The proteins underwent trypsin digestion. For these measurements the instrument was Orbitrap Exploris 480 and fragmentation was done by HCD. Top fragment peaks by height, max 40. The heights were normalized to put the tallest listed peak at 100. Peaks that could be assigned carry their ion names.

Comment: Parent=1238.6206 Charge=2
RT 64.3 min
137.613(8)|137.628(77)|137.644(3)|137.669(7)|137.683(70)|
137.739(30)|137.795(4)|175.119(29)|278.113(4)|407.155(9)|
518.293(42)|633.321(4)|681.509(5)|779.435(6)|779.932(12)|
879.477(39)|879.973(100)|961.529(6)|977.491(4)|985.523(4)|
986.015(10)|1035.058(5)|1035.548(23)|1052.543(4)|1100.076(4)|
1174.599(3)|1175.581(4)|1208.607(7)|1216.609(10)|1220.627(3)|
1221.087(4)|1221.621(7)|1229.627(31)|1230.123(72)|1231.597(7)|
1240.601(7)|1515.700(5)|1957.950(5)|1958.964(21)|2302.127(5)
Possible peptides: unknown
Precursor neutral mass: 2475.227 Da